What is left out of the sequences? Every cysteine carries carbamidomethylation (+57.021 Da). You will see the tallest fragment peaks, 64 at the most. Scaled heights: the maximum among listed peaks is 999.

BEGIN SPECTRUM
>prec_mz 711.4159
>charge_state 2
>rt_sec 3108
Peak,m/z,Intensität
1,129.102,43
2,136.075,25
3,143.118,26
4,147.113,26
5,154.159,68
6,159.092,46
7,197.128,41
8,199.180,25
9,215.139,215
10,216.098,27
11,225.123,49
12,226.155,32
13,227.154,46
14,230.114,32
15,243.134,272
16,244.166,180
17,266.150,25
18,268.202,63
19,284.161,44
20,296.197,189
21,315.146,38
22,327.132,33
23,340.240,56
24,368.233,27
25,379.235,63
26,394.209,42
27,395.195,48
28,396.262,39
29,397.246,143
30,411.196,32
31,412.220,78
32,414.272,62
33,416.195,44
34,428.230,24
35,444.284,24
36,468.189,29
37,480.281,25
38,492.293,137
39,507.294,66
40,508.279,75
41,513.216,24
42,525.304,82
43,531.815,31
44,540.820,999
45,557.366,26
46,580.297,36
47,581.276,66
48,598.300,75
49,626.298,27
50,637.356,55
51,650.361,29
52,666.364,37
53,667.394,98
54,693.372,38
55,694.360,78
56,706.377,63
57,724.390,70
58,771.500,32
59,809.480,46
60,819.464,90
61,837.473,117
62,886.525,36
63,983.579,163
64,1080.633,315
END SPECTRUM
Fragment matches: 147.113: y1; 244.166: y2; 444.284: y4; 557.366: y5; 771.500: y7; 886.525: y8; 983.579: y9; 492.293: y9^2; 1080.633: y10; 540.820: y10^2; 243.134: b2; 129.102: y1-18; 226.155: y2-18; 531.815: y10-18^2; 225.123: b2-18; 215.139: a2; 197.128: internal-VP; 637.356: internal-PPDTLL
Peptide matches:
  ELVPPDTLLSLPK, almost certain, 99%
Monoisotopic mass: 1420.8177 Da
Precursor mass error: -0.3 ppm
Explained intensity: 52%
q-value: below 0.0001
Stretches of unproven order: E1-L2, T7-L8, S10-L11

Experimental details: Sample from Mus musculus. Sample details: material: keratinocytes; genotype: Cre-inducible TurboID-MAP3K1 transgenic. Proteins were subjected to digestion with trypsin. Fragmentation was carried out by HCD, with Orbitrap Eclipse as the instrument.